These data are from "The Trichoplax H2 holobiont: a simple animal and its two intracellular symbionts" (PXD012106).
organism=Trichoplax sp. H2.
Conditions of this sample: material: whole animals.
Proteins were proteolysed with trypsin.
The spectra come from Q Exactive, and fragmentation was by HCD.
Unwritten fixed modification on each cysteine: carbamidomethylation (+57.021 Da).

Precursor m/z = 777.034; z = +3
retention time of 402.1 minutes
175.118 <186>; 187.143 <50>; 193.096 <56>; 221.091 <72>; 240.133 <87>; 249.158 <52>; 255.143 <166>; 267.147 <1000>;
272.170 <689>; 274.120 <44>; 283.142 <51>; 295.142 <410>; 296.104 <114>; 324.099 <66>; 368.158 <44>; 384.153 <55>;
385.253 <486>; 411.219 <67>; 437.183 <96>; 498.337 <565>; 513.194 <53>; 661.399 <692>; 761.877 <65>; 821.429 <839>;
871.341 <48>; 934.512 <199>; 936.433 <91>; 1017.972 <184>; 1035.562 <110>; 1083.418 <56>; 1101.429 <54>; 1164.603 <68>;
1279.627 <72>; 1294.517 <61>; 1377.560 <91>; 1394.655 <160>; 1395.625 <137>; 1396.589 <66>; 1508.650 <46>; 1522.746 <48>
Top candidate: FFYGYEKDDETLCYIIPR (high)
Modified residues: only the fixed ones | Matched intensity: 92% | Backbone bonds with an ion: 14 of 17 | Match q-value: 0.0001 | Source protein: FAD dependent oxidoreductase domain-containing protein (TRIADDRAFT_64116, B3S2T6) | Protein positions: 241-258 | Observed mass: 2328.080 Da
Marked peaks: 175.118 (y1); 193.096 (int. YG-28); 221.091 (int. YG); 255.143 (y2-17); 267.147 (a2); 272.170 (y2); 274.120 (int. LC); 295.142 (b2); 296.104 (int. CY-28); 324.099 (int. CY); 368.158 (int. FYG); 384.153 (int. YGY); 385.253 (y3); 411.219 (y6^2); 437.183 (int. LCY); 498.337 (y4); 513.194 (int. YGYE); 661.399 (y5); 761.877 (y12^2); 821.429 (y6); 934.512 (y7); 936.433 (y15^2); 1017.972 (y16^2); 1035.562 (y8); 1164.603 (y9); 1279.627 (y10); 1294.517 (b10); 1377.560 (b11-18); 1394.655 (y11); 1508.650 (b12); 1522.746 (y12)